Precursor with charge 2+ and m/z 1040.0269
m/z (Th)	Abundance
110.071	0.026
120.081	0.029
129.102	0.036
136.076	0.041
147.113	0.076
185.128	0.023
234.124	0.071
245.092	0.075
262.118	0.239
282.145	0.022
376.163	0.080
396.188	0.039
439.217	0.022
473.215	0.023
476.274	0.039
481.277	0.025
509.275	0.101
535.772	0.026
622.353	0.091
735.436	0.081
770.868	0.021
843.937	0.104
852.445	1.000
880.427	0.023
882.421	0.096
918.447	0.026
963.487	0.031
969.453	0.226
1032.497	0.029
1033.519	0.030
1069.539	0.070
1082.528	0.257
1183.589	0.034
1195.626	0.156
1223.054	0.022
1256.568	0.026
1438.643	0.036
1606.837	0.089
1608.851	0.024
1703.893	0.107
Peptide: NFNPPSNLIISGSFDETVK (99%)
Modifications: none | Monoisotopic mass: 2078.0320 Da | Precursor mass error: +3.5 ppm | Share of listed intensity explained: 83% | Protein's organism: Homo sapiens | Order not shown by the fragments: N1-F2, P5-L8, G12-D15, E16-V18
Peak labels: 120.081 -> F immonium; 129.102 -> y1-H2O; 147.113 -> y1; 234.124 -> a2; 245.092 -> b2-NH3; 262.118 -> b2; 282.145 -> internal-PPS; 376.163 -> b3; 396.188 -> internal-NPPS; 473.215 -> b4; 476.274 -> y4; 509.275 -> internal-PPSNL; 622.353 -> internal-PPSNLI; 843.937 -> y16-NH3++; 852.445 -> y16++; 882.421 -> y8; 969.453 -> y9; 1082.528 -> y10; 1195.626 -> y11; 1606.837 -> y15; 1703.893 -> y16

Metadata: organism=Homo sapiens. Acquired with HCD fragmentation.